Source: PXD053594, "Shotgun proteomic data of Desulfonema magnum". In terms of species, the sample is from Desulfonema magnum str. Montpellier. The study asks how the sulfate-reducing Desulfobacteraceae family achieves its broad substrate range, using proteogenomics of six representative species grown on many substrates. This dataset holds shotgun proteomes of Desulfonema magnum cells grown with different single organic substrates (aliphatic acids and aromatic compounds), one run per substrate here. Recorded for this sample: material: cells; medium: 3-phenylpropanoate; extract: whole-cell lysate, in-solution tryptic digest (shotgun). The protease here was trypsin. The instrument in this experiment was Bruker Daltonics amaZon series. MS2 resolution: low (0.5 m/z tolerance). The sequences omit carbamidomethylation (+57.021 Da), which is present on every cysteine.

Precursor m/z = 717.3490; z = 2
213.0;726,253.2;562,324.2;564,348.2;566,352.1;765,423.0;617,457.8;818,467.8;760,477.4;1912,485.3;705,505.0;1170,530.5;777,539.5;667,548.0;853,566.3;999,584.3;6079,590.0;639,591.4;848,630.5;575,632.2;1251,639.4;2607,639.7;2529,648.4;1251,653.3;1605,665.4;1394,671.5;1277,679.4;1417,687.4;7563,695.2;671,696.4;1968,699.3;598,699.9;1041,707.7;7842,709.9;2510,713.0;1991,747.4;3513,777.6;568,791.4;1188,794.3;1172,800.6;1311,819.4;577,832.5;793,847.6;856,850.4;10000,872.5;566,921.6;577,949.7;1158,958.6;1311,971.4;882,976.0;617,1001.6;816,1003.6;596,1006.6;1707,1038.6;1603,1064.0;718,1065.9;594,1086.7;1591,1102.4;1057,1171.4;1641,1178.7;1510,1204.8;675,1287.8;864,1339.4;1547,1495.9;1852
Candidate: GVVDGGVYPIESNK, near certain
Formula: C63H100N16O22; Monoisotopic mass: 1432.7198 Da; Mass error: -25.3 ppm; Share of listed intensity explained: 43%; Bonds covered: 9 of 13; Taxon: Desulfonema magnum; Neutral mass: 1432.683 Da; Order not fixed by the main ion series: G1-V2, D4-G5, P9-I10, S12-N13
What each peak is: 850.4 is y7 | 687.4 is y6 | 584.3 is b7 | 747.4 is b8 | 639.4 is y12 2+ | 477.4 is y4 | 1006.6 is y9 | 1086.7 is b11 | 1178.7 is y11 | 949.7 is y8 | 566.3 is b7-H2O | 1287.8 is b13 | 832.5 is y7-H2O | 485.3 is b6 | 590.0 is y11 2+ | 630.5 is y12-H2O 2+ | 348.2 is y3